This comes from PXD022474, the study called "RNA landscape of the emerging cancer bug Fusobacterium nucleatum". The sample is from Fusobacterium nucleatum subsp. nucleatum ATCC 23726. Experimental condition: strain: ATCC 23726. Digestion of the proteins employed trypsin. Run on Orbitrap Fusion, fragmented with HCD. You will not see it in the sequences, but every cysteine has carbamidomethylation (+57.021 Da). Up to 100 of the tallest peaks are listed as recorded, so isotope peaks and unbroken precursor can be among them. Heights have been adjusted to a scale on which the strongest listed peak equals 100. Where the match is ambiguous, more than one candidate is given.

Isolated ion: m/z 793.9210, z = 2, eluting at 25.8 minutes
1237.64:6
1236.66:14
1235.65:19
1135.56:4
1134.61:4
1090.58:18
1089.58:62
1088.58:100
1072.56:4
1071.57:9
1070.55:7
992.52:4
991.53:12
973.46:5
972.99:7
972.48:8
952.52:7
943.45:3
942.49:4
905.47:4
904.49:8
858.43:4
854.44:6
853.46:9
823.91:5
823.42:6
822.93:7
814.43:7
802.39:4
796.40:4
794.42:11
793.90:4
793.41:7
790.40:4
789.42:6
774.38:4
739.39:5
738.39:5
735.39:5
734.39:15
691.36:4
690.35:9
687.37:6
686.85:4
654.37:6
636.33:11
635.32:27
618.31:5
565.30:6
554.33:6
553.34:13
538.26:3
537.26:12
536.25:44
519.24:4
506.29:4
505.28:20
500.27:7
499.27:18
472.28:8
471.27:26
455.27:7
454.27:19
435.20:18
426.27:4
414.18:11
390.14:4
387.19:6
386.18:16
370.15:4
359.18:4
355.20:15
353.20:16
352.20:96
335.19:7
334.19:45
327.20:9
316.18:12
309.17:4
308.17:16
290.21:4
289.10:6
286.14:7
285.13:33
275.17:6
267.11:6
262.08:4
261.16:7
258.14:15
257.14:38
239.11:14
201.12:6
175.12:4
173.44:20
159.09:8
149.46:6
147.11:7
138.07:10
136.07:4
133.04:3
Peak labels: 147.11: y1 | 275.17: y2 | 435.20: y3 | 536.25: y4 | 635.32: y5 | 734.39: y6 | 904.49: y8 | 991.53: y9 | 1088.58: y10 | 1235.65: y11 | 618.31: y11++ | 686.85: y12++ | 352.20: b3 | 499.27: b4 | 853.46: b8 | 952.52: b9 | 1070.55: y10-H2O | 1071.57: y10-NH3 | 334.19: b3-H2O | 1134.61: b11-H2O | 471.27: a4 | 201.12: VT internal | 239.11: TH internal | 257.14: HF-CO internal | 258.14: SGI internal | 285.13: HF internal | 289.10: CQ internal | 355.20: PSGI internal | 386.18: THF internal | 390.14: TCQ internal | 454.27: PSGIV internal | 553.34: PSGIVV internal | 133.04: Imm-C(cam) | 286.14: HF internal isotope | 335.19: b3-H2O isotope | 353.20: b3 isotope | 387.19: THF internal isotope | 455.27: PSGIV internal isotope | 472.28: a4 isotope | 500.27: b4 isotope | 537.26: y4 isotope | 538.26: y4 2nd isotope | 554.33: PSGIVV internal isotope | 735.39: y6 isotope | 1072.56: y10-NH3 isotope | 1089.58: y10 isotope | 1090.58: y10 2nd isotope | 1236.66: y11 isotope
Call: ITHFPSGIVVTCQK, probability 0.99
PTMs: only the fixed ones
Molecular formula: C71H115N19O20S
Calculated monoisotopic mass: 1585.8286 Da
Mass error: -0.8 ppm
Explained intensity: 72%
Cleavages seen: 11 of 13
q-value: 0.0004
Source protein: Peptide chain release factor 2 (prfB, D5RCA2)
Measured neutral mass: 1585.827 Da
Order not shown by the fragments: I1-T2, G7-I8